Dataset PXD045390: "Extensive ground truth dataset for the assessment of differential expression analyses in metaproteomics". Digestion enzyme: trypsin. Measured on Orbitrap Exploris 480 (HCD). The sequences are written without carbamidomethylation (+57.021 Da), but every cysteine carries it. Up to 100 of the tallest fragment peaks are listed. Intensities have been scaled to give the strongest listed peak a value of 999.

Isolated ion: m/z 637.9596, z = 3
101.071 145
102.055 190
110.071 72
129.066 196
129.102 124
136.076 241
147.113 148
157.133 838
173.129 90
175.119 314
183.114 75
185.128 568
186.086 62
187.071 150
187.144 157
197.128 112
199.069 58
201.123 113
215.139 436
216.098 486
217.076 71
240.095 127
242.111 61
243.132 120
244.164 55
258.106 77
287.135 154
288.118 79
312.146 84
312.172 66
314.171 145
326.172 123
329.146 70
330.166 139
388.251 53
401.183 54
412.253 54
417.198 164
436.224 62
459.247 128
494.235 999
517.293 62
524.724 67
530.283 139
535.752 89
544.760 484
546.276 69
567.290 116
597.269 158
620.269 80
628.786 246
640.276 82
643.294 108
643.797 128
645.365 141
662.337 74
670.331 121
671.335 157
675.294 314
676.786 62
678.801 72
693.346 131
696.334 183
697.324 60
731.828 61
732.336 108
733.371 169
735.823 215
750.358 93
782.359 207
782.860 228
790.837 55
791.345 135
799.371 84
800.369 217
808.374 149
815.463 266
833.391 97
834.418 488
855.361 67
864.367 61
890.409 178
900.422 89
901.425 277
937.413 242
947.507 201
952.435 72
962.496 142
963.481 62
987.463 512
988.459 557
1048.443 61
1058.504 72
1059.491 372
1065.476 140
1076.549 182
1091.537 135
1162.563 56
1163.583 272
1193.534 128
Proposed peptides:
1. ALEQGGYGAQEDYAFHR: confident, 99%
Elemental formula: C84H118N24O28
Monoisotopic mass: 1910.8547 Da
Precursor mass error: +1.2 ppm
Intensity explained: 26%
Bonds covered: 12 of 16
Organism: Rhizobium johnstonii
Neutral mass: 1910.857 Da
Labelled peaks: 101.071: immonium Q; 102.055: immonium E; 110.071: immonium H; 136.076: immonium Y; 157.133: a2; 175.119: y1; 185.128: b2; 314.171: b3; 329.146: int. AQE; 459.247: y3; 524.724: y8-NH3++; 530.283: y4; 597.269: y10++; 678.801: y11++; 693.346: y5; 735.823: y13++; 791.345: y6-NH3; 808.374: y6; 855.361: y15-H2O++; 864.367: y15++; 937.413: y7; 1048.443: y8-NH3; 1065.476: y8; 1193.534: y10
Another precursor seems to contribute: ISEITAEVTGEK (2+), giving 147.113: y1; 201.123: b2; 330.166: b3; 662.337: y6; 733.371: y7; 834.418: y8; 947.507: y9; 1076.549: y10; 1163.583: y11